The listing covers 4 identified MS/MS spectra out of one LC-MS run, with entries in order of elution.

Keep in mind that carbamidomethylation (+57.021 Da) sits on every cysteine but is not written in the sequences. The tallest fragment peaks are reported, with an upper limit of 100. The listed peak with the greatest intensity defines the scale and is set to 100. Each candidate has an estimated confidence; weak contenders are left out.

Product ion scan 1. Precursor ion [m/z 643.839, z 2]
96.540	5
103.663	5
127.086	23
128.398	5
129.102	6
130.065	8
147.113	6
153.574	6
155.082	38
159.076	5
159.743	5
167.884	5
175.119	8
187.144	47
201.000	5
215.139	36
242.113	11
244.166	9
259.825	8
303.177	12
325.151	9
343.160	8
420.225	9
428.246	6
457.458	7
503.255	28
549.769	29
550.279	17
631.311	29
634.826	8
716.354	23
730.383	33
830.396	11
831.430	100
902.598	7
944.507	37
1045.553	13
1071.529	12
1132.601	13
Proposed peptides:
#1 GPSTLTVQAEQR: 99%
PTMs: none
Cleavages seen: 9 of 11
Ion assignments:
127.086 → a2
155.082 → b2
175.119 → y1
187.144 → TL-28 internal
215.139 → TL internal
242.113 → b3
303.177 → y2
325.151 → b4-18
343.160 → b4
503.255 → y4
631.311 → y5
634.826 → precursor-18(2+)
730.383 → y6
831.430 → y7
944.507 → y8
1045.553 → y9
1132.601 → y10

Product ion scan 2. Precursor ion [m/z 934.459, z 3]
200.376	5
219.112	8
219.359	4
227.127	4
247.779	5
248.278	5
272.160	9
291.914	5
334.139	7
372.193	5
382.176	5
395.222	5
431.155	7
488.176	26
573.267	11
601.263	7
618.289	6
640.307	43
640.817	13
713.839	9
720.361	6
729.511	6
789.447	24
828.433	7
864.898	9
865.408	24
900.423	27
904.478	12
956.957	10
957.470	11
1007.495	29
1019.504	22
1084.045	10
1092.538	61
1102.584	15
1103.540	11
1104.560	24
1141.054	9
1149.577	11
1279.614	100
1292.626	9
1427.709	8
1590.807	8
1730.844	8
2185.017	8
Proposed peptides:
#1 FADNGIGLTLASGGTFPYDDGSKQEIK: 90%
PTMs: none
Cleavages seen: 12 of 26
Ion assignments:
219.112 → b2
272.160 → GLT internal
334.139 → b3
395.222 → y7(2+)
431.155 → b4-17
488.176 → b5-17
601.263 → b6-17
618.289 → b6
640.307 → y11(2+)
713.839 → y12(2+)
789.447 → y7
864.898 → y16(2+)
900.423 → y17(2+)
904.478 → y8
956.957 → y18(2+)
1007.495 → y19(2+)
1019.504 → y9
1084.045 → y21-17(2+)
1092.538 → y21(2+)
1279.614 → y11

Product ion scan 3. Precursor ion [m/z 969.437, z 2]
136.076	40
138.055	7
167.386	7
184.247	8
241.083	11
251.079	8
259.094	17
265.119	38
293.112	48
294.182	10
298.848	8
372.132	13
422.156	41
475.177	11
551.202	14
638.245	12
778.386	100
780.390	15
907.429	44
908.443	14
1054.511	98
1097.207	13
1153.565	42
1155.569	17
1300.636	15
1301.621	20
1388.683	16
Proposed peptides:
#1 YEEESFVFEPNCLFK: 99%
PTMs: only the fixed ones
Cleavages seen: 9 of 14
Ion assignments:
136.076 → Y immonium
241.083 → EE-18 internal
259.094 → EE internal
265.119 → a2
293.112 → b2
294.182 → y2
372.132 → PNC internal
422.156 → b3
551.202 → b4
778.386 → y6
907.429 → y7
1054.511 → y8
1153.565 → y9
1300.636 → y10

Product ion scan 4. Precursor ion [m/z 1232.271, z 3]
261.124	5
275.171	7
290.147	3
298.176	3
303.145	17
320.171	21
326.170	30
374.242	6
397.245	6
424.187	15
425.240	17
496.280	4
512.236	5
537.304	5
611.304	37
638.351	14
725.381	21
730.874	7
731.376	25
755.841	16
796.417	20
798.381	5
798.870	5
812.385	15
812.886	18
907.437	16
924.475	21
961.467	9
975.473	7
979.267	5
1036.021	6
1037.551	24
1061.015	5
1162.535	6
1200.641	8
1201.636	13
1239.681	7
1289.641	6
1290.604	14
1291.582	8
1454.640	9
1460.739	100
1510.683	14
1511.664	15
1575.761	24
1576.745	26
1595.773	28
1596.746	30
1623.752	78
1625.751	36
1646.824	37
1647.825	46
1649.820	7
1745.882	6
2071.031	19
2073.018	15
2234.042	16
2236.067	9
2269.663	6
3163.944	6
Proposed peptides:
#1 YRPGYGTGYFQYGLPDLVADPYYIQASTYVQK picked at isotope +1: 90%
PTMs: none
Cleavages seen: 18 of 31
Ion assignments:
261.124 → PY internal
275.171 → y2
303.145 → b2-17
320.171 → b2
326.170 → LPD internal
374.242 → y3
424.187 → PYY internal
425.240 → PDLV internal
537.304 → y4
611.304 → PDLVAD internal
638.351 → y5
725.381 → y6
730.874 → y12(2+)
731.376 → y12(2+) iso1
755.841 → b13(2+)
796.417 → y7
812.385 → b14(2+)
812.886 → b14(2+) iso1
907.437 → y8-17
924.475 → y8
1036.021 → y18(2+)
1037.551 → y9
1162.535 → b10
1200.641 → y10
1201.636 → y10 iso1
1290.604 → b11
1460.739 → y12
1510.683 → b13
1575.761 → y13
1623.752 → b14
1646.824 → y14
1647.825 → y14 iso1
1745.882 → y15
2071.031 → y18
2234.042 → b20

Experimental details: The biological source of the sample is Homo sapiens. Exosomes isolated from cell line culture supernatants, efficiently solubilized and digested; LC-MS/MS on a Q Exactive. Sample details: strain: SKOV3; material: exosomes from cell culture; health: epithelial ovarian cancer; method: Q Exactive LC-MS/MS. The protease here was trypsin. MS2 fragmentation method: HCD.